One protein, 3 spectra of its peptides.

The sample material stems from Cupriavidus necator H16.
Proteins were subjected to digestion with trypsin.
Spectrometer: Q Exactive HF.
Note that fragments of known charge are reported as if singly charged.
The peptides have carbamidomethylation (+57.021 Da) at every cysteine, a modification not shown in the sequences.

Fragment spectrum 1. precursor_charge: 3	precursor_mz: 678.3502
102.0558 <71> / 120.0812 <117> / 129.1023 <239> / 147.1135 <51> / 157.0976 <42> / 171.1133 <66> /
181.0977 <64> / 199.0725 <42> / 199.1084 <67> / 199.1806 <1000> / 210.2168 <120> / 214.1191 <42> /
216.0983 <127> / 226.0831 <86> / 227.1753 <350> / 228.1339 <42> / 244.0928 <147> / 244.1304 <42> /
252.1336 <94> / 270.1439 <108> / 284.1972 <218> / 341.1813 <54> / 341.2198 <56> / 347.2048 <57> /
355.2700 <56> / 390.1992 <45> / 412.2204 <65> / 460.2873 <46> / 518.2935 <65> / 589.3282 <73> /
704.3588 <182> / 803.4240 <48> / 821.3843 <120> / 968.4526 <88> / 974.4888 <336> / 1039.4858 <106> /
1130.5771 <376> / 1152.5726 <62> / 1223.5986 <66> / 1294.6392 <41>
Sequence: IINEPTAAALAFGMDKNEK
Est. probability: 0.99
Peak assignments: {"102.0558": "imm(E)", "120.0812": "imm(F)", "129.1023": "y1-H2O", "147.1135": "y1", "171.1133": "internal-PT-CO", "181.0977": "internal-PT-H2O", "199.1084": "internal-PT", "199.1806": "a2", "214.1191": "internal-AAA", "216.0983": "internal-NE-CO", "226.0831": "internal-NE-H2O", "227.1753": "b2", "228.1339": "internal-IN", "244.0928": "internal-NE", "244.1304": "internal-DK", "252.1336": "internal-PTA-H2O", "270.1439": "internal-PTA", "341.1813": "internal-PTAA", "341.2198": "b3", "390.1992": "y3", "412.2204": "internal-PTAAA", "518.2935": "y4", "821.3843": "y7", "968.4526": "y8", "1039.4858": "y9", "1152.5726": "y10", "1223.5986": "y11", "1294.6392": "y12"}

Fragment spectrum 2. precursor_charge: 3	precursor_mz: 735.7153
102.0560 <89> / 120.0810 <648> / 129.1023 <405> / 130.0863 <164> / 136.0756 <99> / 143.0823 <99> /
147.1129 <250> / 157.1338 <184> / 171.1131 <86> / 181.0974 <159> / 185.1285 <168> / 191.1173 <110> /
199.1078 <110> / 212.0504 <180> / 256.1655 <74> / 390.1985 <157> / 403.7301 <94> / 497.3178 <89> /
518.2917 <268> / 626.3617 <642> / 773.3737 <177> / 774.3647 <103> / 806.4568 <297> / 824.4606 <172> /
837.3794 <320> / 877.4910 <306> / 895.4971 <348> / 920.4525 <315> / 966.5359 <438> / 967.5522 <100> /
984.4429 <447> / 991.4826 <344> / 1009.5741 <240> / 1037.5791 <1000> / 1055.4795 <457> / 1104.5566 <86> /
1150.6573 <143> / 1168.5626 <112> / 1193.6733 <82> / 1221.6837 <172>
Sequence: RIINEPTAAALAFGM[+15.9949]DKNEK
Est. probability: 0.99
Peak assignments: {"102.0560": "imm(E)", "120.0810": "imm(F)", "129.1023": "y1-H2O", "130.0863": "y1-NH3", "143.0823": "internal-AA", "147.1129": "y1", "157.1338": "internal-AL-CO", "171.1131": "internal-PT-CO", "181.0974": "internal-PT-H2O", "185.1285": "internal-AL", "199.1078": "internal-PT", "256.1655": "internal-AAL", "390.1985": "y3", "403.7301": "b7-H2O 2+", "497.3178": "b4", "518.2917": "y4", "626.3617": "b5", "773.3737": "y7-CH4SO", "806.4568": "b7-H2O", "824.4606": "b7", "837.3794": "y7", "877.4910": "b8-H2O", "895.4971": "b8", "966.5359": "b9", "984.4429": "y8", "991.4826": "y9-CH4SO", "1009.5741": "a10", "1037.5791": "b10", "1055.4795": "y9", "1150.6573": "b11", "1168.5626": "y10", "1221.6837": "b12"}

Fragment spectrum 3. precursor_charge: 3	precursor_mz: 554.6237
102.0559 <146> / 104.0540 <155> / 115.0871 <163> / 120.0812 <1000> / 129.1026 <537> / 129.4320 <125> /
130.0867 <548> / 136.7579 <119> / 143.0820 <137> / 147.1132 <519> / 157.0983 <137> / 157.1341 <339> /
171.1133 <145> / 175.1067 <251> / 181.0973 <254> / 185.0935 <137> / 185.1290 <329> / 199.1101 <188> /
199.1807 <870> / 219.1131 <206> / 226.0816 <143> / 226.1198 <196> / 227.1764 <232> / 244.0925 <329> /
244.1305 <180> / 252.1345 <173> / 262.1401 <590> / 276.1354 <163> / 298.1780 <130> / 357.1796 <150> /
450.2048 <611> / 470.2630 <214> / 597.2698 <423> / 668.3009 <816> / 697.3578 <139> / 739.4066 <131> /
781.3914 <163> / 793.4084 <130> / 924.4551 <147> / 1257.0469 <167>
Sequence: IINEPTAAALAFGMDK
Est. probability: 0.99
Peak assignments: {"102.0559": "imm(E)", "104.0540": "imm(M)", "115.0871": "internal-AA-CO", "120.0812": "imm(F)", "129.1026": "y1-H2O", "130.0867": "y1-NH3", "143.0820": "internal-AA", "147.1132": "y1", "157.1341": "internal-AL-CO", "171.1133": "internal-PT-CO", "181.0973": "internal-PT-H2O", "185.1290": "internal-AL", "199.1101": "internal-PT", "199.1807": "a2", "219.1131": "internal-AF", "226.0816": "internal-NE-H2O", "227.1764": "b2", "244.0925": "internal-NE", "244.1305": "y2-H2O", "262.1401": "y2", "276.1354": "internal-AFG", "357.1796": "internal-INE", "450.2048": "y4", "470.2630": "b4", "597.2698": "y5", "668.3009": "y6", "739.4066": "b7", "781.3914": "y7", "793.4084": "b8-NH3"}

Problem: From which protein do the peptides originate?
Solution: Chaperone protein DnaK (dnaK, Q0K757).

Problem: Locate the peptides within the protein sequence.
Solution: RIINEPTAAALAFGMDKNEK (167-186), IINEPTAAALAFGMDK (168-183), IINEPTAAALAFGMDKNEK (168-186).

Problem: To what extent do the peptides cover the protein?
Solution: 3% (20 of 650 residues).